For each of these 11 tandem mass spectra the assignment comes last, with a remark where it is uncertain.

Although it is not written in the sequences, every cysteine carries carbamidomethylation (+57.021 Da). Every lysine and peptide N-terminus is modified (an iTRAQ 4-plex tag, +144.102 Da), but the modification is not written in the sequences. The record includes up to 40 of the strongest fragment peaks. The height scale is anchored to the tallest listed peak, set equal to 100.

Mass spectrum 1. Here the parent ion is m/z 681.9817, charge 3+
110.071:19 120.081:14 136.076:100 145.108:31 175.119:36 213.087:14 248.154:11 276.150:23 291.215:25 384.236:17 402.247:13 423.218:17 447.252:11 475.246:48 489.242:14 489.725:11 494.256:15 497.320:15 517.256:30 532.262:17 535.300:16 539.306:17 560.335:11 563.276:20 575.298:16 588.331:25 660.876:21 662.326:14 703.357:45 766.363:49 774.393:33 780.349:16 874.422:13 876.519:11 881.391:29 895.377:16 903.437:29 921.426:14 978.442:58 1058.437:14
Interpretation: MALDGQNIYNACCTLR
Certainty: highly likely, 90%
Alternative assignments: none
Precursor mass error: -11.0 ppm
Peak labels: immonium Y at 136.076; cleaved tag at 145.108; y1 at 175.119; a1 at 248.154; b1 at 276.150; b4 at 575.298; y6 at 780.349; b7 at 874.422

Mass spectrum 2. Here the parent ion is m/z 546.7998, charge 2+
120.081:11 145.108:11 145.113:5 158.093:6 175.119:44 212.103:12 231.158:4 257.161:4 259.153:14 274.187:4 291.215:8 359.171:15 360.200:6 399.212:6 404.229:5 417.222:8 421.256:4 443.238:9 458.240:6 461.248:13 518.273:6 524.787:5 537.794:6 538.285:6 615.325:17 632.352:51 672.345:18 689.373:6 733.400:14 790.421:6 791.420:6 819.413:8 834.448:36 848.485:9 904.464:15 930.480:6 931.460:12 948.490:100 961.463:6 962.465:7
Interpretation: NTTPNFVR
Certainty: almost certain, 99%
Alternative assignments: none
Precursor mass error: +0.5 ppm
Peak labels: immonium F at 120.081; cleaved tag at 145.108; y1-NH3 at 158.093; y1 at 175.119; internal-PN at 212.103; a1 at 231.158; y2-NH3 at 257.161; b1 at 259.153; y2 at 274.187; internal-PNF at 359.171; b2 at 360.200; y3-NH3 at 404.229; y3 at 421.256; b3-H2O at 443.238; internal-PNFV at 458.240; b3 at 461.248; y4-NH3 at 518.273; prec-H2O++ at 537.794; prec-NH3++ at 538.285; y5-NH3 at 615.325; y5 at 632.352; b5 at 672.345; y6 at 733.400; a6 at 791.420; b6 at 819.413; y7 at 834.448

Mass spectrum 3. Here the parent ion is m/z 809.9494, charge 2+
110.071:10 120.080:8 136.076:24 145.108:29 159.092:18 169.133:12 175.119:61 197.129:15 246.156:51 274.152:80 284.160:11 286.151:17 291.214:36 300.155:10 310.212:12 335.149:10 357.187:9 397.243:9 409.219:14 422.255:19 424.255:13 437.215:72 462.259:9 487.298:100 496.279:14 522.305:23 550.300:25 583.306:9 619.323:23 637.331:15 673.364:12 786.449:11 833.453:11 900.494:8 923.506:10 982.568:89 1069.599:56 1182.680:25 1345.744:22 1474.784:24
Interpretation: EYLSPVLADLAQR
Certainty: almost certain, 99%
Alternative assignments: none
Precursor mass error: -0.3 ppm
Peak labels: immonium Y at 136.076; cleaved tag at 145.108; internal-PV-CO at 169.133; y1 at 175.119; internal-PV at 197.129; a1 at 246.156; b1 at 274.152; internal-SPV at 284.160; y2-NH3 at 286.151; internal-LAD at 300.155; internal-PVL at 310.212; y3-NH3 at 357.187; internal-LSPV at 397.243; a2 at 409.219; b2 at 437.215; y4 at 487.298; internal-PVLAD at 496.279; a3 at 522.305; b3 at 550.300; b4-H2O at 619.323; b4 at 637.331; y6 at 673.364; y7 at 786.449; b6 at 833.453; y9 at 982.568; y10 at 1069.599; y11 at 1182.680; y12 at 1345.744

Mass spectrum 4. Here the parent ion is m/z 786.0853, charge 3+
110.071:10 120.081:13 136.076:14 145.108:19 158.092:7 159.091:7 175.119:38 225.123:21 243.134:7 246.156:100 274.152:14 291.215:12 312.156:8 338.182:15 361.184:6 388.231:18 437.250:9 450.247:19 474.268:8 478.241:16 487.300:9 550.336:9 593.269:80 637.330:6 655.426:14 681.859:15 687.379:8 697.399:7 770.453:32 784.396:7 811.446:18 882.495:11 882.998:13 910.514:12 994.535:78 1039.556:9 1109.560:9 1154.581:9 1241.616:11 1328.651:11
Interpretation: EGFDPSVVKDPLFYLDAR
Certainty: almost certain, 99%
Alternative assignments: none
Precursor mass error: -0.6 ppm
Peak labels: immonium F at 120.081; immonium Y at 136.076; cleaved tag at 145.108; y1-NH3 at 158.092; y1 at 175.119; y2 at 246.156; b1 at 274.152; y3 at 361.184; internal-KD at 388.231; a3 at 450.247; y4 at 474.268; b3 at 478.241; internal-VKD at 487.300; b4 at 593.269; y5 at 637.330; internal-PSVVK at 655.426; b10++ at 681.859; internal-PSVVKD at 770.453; y6 at 784.396; y14++ at 882.495; y14++ 13C at 882.998; y8 at 994.535; y9 at 1109.560

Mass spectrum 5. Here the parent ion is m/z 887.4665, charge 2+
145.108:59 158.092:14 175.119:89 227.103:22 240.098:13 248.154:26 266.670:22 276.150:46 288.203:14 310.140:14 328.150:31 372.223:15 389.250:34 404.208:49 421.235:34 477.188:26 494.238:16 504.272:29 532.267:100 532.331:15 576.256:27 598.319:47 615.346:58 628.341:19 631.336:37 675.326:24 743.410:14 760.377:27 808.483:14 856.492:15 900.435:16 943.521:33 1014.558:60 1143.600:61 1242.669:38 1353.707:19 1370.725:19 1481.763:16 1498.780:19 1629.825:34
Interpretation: MQQVEASLQPETLR
Certainty: almost certain, 99%
Alternative assignments: none
Precursor mass error: -1.6 ppm
Peak labels: cleaved tag at 145.108; y1-NH3 at 158.092; y1 at 175.119; internal-PE at 227.103; a1 at 248.154; b1 at 276.150; y2 at 288.203; internal-PET-H2O at 310.140; internal-PET at 328.150; y3-NH3 at 372.223; y3 at 389.250; b2 at 404.208; a3 at 504.272; b3 at 532.267; y5-NH3 at 598.319; y5 at 615.346; b4 at 631.336; y6 at 743.410; b5 at 760.377; y7 at 856.492; b7-H2O at 900.435; y8 at 943.521; y9 at 1014.558; y10 at 1143.600; y11 at 1242.669; y12-NH3 at 1353.707; y12 at 1370.725; y13-NH3 at 1481.763; y13 at 1498.780

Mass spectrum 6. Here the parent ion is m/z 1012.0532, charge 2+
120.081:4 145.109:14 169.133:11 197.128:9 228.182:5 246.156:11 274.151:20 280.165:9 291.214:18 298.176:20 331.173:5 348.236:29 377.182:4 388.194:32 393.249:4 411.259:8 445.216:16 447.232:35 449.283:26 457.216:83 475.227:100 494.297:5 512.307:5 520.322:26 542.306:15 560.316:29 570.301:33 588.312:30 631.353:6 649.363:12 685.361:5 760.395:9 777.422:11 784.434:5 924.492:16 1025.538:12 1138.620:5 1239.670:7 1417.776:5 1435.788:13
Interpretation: EGGSIPVTLTFQEATGK
Certainty: almost certain, 99%
Alternative assignments: none
Precursor mass error: +2.0 ppm
Peak labels: immonium F at 120.081; cleaved tag at 145.109; internal-PV-CO at 169.133; internal-PV at 197.128; a1 at 246.156; b1 at 274.151; internal-SIP-H2O at 280.165; y1 at 291.214; internal-SIP at 298.176; b2 at 331.173; y2 at 348.236; internal-TFQ at 377.182; b3 at 388.194; internal-IPVT at 411.259; a4 at 447.232; y3 at 449.283; b4-H2O at 457.216; b4 at 475.227; internal-PVTLT at 512.307; y4 at 520.322; a5 at 560.316; b5-H2O at 570.301; b5 at 588.312; y5-H2O at 631.353; y5 at 649.363; b6 at 685.361; y6-NH3 at 760.395; y6 at 777.422; b7 at 784.434; y7 at 924.492; y8 at 1025.538; y9 at 1138.620; y10 at 1239.670; y12-H2O at 1417.776; y12 at 1435.788

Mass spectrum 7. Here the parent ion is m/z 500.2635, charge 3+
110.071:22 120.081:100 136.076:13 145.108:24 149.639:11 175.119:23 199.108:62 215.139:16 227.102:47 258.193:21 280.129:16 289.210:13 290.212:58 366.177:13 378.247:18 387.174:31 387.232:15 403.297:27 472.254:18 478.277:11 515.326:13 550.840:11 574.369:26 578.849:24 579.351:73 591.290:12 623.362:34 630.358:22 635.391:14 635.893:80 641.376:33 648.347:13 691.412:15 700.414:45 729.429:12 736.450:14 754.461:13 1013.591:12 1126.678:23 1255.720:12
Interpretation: LFENFLVDMAR
Certainty: highly likely, 90%
Alternative assignments: none
Precursor mass error: -5.7 ppm
Peak labels: immonium F at 120.081; cleaved tag at 145.108; y1 at 175.119; b1 at 258.193; y5 at 591.290; b4 at 648.347

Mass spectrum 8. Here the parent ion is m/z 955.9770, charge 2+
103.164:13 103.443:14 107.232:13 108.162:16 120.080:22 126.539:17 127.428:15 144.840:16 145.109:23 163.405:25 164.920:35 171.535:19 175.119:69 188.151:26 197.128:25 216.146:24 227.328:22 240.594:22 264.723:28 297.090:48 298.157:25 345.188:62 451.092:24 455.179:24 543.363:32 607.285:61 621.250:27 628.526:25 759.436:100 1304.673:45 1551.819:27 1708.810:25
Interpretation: AEFDTSEIDSEIAALR
Certainty: highly likely, 90%
Alternative assignments: none
Precursor mass error: +0.2 ppm
Peak labels: immonium F at 120.080; cleaved tag at 145.109; y1 at 175.119; a1 at 188.151; b1 at 216.146; b2 at 345.188; y5 at 543.363; b4 at 607.285; y7 at 759.436; y12 at 1304.673

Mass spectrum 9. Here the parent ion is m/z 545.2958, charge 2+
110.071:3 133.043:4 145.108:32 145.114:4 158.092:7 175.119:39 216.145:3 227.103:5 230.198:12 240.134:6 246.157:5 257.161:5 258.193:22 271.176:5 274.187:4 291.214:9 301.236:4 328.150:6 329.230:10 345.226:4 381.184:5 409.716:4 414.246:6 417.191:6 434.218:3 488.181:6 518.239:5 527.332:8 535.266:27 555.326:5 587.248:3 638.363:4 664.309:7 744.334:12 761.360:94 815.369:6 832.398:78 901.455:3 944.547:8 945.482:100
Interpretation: LAPETCVR
Certainty: almost certain, 99%
Alternative assignments: none
Precursor mass error: +0.0 ppm
Peak labels: immonium C(cam) at 133.043; cleaved tag at 145.108; y1-NH3 at 158.092; y1 at 175.119; internal-PE at 227.103; a1 at 230.198; y2-NH3 at 257.161; b1 at 258.193; y2 at 274.187; a2 at 301.236; internal-PET at 328.150; b2 at 329.230; y6++ at 381.184; y3-NH3 at 417.191; y3 at 434.218; internal-PETC at 488.181; y4-NH3 at 518.239; a4 at 527.332; y4 at 535.266; b4 at 555.326; internal-PETCV at 587.248; b5-H2O at 638.363; y5 at 664.309; y6-NH3 at 744.334; y6 at 761.360; y7-NH3 at 815.369; y7 at 832.398

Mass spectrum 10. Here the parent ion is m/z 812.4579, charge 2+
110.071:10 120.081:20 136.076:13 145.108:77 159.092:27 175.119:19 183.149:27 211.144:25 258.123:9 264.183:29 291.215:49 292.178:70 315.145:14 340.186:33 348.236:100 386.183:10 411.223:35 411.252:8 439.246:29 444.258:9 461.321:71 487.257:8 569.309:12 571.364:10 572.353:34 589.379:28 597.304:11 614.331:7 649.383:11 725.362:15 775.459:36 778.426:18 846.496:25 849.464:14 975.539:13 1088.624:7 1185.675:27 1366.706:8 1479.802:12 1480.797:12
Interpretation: FFPLEAWQIGK
Certainty: almost certain, 99%
Alternative assignments: none
Precursor mass error: -3.2 ppm
Peak labels: immonium F at 120.081; cleaved tag at 145.108; immonium W at 159.092; internal-PL-CO at 183.149; internal-PL at 211.144; internal-AW at 258.123; a1 at 264.183; y1 at 291.215; b1 at 292.178; internal-WQ at 315.145; internal-PLE at 340.186; y2 at 348.236; internal-AWQ at 386.183; internal-PLEA at 411.223; a2 at 411.252; b2 at 439.246; y3 at 461.321; internal-FPLE at 487.257; y4-NH3 at 572.353; y4 at 589.379; internal-PLEAW at 597.304; b4 at 649.383; internal-PLEAWQ at 725.362; y5 at 775.459; b5 at 778.426; y6 at 846.496; b6 at 849.464; y7 at 975.539; y8 at 1088.624; y9 at 1185.675

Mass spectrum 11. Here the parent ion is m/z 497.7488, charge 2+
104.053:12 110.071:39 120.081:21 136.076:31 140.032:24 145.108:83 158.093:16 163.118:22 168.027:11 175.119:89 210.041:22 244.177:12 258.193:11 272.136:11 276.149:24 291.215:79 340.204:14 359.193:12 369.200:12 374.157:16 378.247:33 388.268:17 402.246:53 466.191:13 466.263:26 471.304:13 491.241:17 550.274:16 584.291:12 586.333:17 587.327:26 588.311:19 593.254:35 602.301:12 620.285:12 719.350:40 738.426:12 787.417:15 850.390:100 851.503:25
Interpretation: GIVDCMR
Certainty: about even, 55%
Alternative assignments: MMAAAAER (less likely, 15%)
The evidence is split between these peptides.
Peak labels (top candidate): immonium M at 104.053; cleaved tag at 145.108; y1-NH3 at 158.093; y1 at 175.119; y3 at 466.191

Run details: The analysed material came from Mus musculus. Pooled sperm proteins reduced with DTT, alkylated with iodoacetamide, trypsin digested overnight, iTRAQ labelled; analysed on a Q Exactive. Proteins were cut into peptides with trypsin. Instrument of acquisition: Q Exactive.